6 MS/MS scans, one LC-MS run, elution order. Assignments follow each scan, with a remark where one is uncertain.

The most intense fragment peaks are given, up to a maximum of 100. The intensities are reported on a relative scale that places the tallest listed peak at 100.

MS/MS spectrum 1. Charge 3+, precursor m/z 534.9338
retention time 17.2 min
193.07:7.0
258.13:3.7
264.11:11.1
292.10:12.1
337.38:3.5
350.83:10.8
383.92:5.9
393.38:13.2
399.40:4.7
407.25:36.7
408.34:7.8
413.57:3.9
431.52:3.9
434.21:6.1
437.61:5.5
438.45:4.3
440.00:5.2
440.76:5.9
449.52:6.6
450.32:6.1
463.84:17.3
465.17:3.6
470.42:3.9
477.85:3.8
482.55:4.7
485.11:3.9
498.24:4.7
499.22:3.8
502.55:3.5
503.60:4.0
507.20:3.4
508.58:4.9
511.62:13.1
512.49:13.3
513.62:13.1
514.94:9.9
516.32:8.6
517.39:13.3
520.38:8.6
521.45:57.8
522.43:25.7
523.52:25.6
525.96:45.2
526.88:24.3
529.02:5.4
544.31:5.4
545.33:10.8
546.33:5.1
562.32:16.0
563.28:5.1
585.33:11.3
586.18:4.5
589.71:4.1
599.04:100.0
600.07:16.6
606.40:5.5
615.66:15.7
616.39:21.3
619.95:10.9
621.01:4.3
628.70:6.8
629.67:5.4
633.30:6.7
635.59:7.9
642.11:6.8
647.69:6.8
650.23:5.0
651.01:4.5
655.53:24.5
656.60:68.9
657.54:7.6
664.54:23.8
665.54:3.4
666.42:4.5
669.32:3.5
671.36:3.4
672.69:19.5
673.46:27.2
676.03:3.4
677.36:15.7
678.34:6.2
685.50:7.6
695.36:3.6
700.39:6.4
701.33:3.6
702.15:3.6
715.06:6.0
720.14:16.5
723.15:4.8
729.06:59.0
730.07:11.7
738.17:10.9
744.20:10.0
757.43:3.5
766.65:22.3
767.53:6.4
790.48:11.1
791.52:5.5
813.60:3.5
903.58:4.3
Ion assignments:
| m/z | ion |
|---|---|
| 264.11 | a2 |
| 292.10 | b2 |
| 350.83 | b5++ |
| 407.25 | b3 or b6++ |
| 434.21 | y4 |
| 463.84 | b7++ |
| 512.49 | b8-H2O++ |
| 521.45 | b8++ |
| 545.33 | y5-NH3 |
| 546.33 | y5-NH3 M+1 |
| 562.32 | y5 |
| 563.28 | y5 M+1 |
| 585.33 | b9++ |
| 599.04 | y10++ |
| 619.95 | b10-H2O++ |
| 655.53 | b11-H2O++ |
| 656.60 | y11++ |
| 664.54 | b11++ |
| 677.36 | y6 |
| 678.34 | y6 M+1 |
| 700.39 | b5 |
| 701.33 | b5 M+1 |
| 729.06 | b12++ |
| 738.17 | y12++ |
| 790.48 | y7 |
| 791.52 | y7 M+1 |
| 903.58 | y8 |
Match: [+57.0215]-AYDHRILDQSAEK 0.70 or none of these 0.30

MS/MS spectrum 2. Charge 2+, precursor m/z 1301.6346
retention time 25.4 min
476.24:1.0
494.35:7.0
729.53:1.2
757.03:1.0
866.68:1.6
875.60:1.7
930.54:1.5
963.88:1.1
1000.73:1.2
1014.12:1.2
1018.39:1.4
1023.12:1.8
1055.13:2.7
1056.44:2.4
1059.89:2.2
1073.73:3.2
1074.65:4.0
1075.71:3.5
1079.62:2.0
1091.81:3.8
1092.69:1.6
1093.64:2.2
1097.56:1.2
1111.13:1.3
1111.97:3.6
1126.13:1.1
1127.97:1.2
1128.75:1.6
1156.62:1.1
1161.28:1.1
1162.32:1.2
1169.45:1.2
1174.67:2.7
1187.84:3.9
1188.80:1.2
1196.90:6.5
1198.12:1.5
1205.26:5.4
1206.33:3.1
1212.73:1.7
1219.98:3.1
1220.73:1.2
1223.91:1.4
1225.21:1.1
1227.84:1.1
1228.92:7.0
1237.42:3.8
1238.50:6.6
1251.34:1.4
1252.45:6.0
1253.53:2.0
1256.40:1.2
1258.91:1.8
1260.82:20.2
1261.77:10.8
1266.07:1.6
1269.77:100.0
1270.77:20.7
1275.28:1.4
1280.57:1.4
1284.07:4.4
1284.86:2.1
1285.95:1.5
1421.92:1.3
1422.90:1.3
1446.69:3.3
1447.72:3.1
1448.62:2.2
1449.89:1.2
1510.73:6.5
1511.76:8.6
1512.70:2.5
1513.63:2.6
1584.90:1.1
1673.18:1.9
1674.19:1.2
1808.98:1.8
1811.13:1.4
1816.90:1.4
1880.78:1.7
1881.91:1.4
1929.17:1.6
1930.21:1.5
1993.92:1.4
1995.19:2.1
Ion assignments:
| m/z | ion |
|---|---|
| 494.35 | y4 |
| 1073.73 | y9-H2O |
| 1074.65 | y9-NH3 |
| 1075.71 | y9-NH3 M+1 |
| 1091.81 | y9 |
| 1092.69 | y9 M+1 |
| 1510.73 | b13 |
Match: RGMM[+15.9949]TTVHSYTNDQQILDLPHK at M+1 0.60 or RGM[+15.9949]MTTVHSYTNDQQILDLPHK at M+1 0.25
The fragments leave the site open.

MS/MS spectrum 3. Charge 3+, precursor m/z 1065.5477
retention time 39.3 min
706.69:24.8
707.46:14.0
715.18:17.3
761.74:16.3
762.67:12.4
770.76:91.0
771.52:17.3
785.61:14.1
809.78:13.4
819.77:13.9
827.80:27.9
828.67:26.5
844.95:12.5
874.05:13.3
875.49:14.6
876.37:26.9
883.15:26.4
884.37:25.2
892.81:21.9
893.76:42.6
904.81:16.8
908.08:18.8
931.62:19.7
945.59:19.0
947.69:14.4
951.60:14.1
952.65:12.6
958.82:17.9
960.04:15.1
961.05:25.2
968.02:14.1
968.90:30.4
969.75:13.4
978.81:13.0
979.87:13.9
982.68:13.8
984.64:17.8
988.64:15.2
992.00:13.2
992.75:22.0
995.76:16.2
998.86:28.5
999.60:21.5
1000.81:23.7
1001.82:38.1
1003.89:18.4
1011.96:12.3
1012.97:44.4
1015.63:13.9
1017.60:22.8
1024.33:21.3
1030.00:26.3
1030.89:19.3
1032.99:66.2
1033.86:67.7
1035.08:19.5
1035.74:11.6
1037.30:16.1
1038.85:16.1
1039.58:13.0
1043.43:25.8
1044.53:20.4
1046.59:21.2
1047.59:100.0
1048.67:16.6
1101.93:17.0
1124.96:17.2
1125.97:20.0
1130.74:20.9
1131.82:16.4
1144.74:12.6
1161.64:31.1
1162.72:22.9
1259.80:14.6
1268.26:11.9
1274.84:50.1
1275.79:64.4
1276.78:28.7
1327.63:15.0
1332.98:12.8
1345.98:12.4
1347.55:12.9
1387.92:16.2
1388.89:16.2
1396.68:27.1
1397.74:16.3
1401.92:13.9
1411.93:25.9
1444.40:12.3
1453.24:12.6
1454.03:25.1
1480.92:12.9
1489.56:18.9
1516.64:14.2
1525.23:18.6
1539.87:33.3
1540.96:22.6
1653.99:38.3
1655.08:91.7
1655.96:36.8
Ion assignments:
| m/z | ion |
|---|---|
| 706.69 | b12++ |
| 770.76 | b13++ |
| 931.62 | b8 |
| 945.59 | y9 |
| 1032.99 | b19++ |
| 1130.74 | y11 |
| 1131.82 | y11 M+1 |
| 1144.74 | b10-NH3 |
| 1161.64 | b10 |
| 1162.72 | b10 M+1 |
| 1259.80 | y12 |
| 1274.84 | b11 |
| 1275.79 | b24++ |
| 1345.98 | y26++ |
| 1387.92 | y14 |
| 1388.89 | y14 M+1 |
| 1411.93 | b12 |
| 1539.87 | b13 |
| 1540.96 | b13 M+1 |
| 1655.08 | y17 |
| 1655.96 | y17 M+1 |
Match: RYALPNSEVMIHQPLGGAQ[+0.9840]GQATEIEIAAK at M+1 0.85 or none of these 0.15

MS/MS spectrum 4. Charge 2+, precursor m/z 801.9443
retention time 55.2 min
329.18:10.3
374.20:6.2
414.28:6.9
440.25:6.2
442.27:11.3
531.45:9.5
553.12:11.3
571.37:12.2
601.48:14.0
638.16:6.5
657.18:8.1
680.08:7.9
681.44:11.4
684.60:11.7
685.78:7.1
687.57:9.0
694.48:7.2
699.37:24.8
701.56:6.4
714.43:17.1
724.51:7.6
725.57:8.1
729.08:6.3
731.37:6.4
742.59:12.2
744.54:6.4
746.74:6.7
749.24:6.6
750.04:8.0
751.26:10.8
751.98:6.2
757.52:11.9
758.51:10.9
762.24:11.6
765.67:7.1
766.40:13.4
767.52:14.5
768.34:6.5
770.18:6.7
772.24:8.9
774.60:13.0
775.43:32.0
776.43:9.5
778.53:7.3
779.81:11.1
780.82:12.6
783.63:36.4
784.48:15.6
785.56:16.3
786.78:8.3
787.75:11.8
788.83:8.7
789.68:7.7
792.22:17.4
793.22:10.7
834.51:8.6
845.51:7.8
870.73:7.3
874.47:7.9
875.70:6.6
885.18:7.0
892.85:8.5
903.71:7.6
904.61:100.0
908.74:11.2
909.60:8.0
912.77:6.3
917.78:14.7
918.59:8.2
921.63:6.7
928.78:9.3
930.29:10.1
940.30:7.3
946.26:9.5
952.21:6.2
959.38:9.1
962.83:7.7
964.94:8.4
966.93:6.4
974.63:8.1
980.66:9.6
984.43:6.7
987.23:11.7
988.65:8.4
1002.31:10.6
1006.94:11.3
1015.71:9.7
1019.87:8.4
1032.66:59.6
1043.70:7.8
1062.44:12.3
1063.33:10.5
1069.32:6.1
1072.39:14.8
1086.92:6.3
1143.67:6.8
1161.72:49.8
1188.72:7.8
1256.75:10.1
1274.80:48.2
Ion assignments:
| m/z | ion |
|---|---|
| 329.18 | b4 |
| 414.28 | a5 |
| 442.27 | b5 |
| 531.45 | y5 |
| 571.37 | b6 |
| 681.44 | b7-H2O |
| 687.57 | y12++ |
| 694.48 | y6 |
| 699.37 | b7 |
| 744.54 | y14++ |
| 778.53 | b8-H2O |
| 904.61 | y8 |
| 1032.66 | y9 |
| 1161.72 | y10 |
| 1256.75 | b12 |
| 1274.80 | y11 |
Match: N[+0.9840]GGVLQ[+0.9840]QPLYALTVK 0.98

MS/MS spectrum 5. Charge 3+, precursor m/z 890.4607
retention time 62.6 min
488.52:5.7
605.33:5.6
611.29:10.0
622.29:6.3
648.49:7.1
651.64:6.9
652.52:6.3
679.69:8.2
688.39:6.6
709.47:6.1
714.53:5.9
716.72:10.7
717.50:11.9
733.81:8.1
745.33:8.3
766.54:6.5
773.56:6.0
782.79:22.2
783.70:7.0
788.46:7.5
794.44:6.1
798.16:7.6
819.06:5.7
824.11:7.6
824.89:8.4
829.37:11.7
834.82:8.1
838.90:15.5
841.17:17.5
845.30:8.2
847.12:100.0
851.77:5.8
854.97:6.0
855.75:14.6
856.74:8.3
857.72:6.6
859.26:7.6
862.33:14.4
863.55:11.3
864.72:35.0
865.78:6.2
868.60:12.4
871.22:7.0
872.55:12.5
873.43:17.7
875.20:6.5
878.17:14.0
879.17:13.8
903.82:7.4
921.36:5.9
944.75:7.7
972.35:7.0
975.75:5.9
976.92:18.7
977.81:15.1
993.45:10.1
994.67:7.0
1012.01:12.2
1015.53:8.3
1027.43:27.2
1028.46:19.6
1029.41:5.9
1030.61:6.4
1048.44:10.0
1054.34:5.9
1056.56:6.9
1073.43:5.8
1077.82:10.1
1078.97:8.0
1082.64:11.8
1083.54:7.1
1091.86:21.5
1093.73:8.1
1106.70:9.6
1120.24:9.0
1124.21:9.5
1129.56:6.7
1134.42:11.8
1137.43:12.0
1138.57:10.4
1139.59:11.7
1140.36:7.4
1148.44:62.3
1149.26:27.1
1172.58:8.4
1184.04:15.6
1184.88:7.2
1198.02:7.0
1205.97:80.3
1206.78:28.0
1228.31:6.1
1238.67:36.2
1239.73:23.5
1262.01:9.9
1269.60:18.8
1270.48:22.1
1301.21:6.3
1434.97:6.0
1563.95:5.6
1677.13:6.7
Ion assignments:
| m/z | ion |
|---|---|
| 648.49 | b5 |
| 716.72 | y12++ |
| 717.50 | y6 |
| 782.79 | b13++ |
| 838.90 | b14++ |
| 847.12 | b21+++ |
| 864.72 | y7 |
| 865.78 | y7 M+1 |
| 976.92 | b16++ |
| 993.45 | y8 |
| 1012.01 | y17++ |
| 1027.43 | b17++ |
| 1082.64 | b18-H2O++ |
| 1091.86 | b18++ |
| 1106.70 | y9 |
| 1134.42 | y19++ |
| 1137.43 | b9 |
| 1138.57 | b9 M+1 |
| 1148.44 | b19++ |
| 1184.04 | y20++ |
| 1205.97 | b20++ |
| 1238.67 | b10 |
| 1239.73 | b10 M+1 |
| 1269.60 | b21++ |
| 1563.95 | b13 |
Match: [+57.0215]-VFVNMFGRETPVELEFTQIDKL 0.65 or VFVNM[+57.0215]FGRETPVELEFTQIDKL 0.05 or none of these 0.30
The fragments leave the site open.

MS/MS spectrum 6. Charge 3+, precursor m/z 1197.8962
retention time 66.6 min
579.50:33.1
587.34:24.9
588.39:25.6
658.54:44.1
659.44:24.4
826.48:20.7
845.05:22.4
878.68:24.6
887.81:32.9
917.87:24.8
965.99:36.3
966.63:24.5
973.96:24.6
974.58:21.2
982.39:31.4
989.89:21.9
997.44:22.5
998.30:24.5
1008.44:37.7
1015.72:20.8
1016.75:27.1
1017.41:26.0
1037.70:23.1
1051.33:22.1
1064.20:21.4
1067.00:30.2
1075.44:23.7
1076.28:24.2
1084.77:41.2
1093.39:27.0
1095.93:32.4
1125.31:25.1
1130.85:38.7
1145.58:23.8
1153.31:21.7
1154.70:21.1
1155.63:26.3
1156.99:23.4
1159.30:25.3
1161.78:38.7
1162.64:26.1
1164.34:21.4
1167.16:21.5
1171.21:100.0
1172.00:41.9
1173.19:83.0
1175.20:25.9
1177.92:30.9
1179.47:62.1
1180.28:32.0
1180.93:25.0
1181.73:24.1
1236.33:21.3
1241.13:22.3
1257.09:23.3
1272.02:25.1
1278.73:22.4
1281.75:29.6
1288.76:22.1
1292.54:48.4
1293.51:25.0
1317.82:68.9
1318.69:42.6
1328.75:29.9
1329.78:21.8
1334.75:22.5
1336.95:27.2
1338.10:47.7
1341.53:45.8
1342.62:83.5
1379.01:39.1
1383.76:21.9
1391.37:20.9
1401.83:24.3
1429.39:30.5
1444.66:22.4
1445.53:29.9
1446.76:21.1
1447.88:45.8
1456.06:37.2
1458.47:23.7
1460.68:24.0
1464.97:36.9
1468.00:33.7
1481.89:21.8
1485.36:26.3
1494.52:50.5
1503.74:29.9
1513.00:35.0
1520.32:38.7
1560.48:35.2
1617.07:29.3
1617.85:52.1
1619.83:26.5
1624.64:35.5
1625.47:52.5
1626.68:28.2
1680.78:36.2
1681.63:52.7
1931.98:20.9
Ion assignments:
| m/z | ion |
|---|---|
| 587.34 | y5 |
| 658.54 | y6 |
| 659.44 | y6 M+1 |
| 965.99 | b17++ |
| 974.58 | y18++ |
| 1015.72 | y9 |
| 1016.75 | b18++ |
| 1064.20 | b19-H2O++ |
| 1095.93 | y20++ |
| 1130.85 | y10 |
| 1288.76 | b11 |
| 1338.10 | y24++ |
| 1383.76 | b12-H2O |
| 1401.83 | b12 |
| 1447.88 | y13 |
| 1468.00 | b26++ |
| 1494.52 | b27-H2O++ |
| 1560.48 | b28++ |
| 1624.64 | b29++ |
| 1680.78 | b30++ |
Match: M[+15.9949]SDLLQDVNQQLDQTANTLESTDQ[+0.9840]DIANQIRG 0.20 or M[+15.9949]SDLLQDVNQQLDQTANTLESTDQDIANQ[+0.9840]IRG 0.20 or M[+15.9949]SDLLQDVNQQLDQTANTLESTDQDIAN[+0.9840]QIRG 0.15 or M[+15.9949]SDLLQDVNQQLDQ[+0.9840]TANTLESTDQDIANQIRG 0.10 or none of these 0.35
The fragments leave the site open.

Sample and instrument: Source organism: Bacillus subtilis subsp. subtilis str. 168. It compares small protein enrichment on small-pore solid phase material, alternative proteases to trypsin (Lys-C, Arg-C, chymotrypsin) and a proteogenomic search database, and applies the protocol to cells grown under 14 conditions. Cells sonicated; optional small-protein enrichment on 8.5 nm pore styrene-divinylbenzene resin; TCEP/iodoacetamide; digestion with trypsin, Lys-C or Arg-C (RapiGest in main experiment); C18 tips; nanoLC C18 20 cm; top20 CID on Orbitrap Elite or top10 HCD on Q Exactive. Recorded for this sample: strain: 168 trp+; material: cells (intracellular proteins); extract: Lys-C digest; method: LTQ Orbitrap Elite, CID. Peptides were produced with trypsin as the protease. MS/MS fragmentation: CID. Fragments were measured at unit resolution, so match them within 0.5 m/z.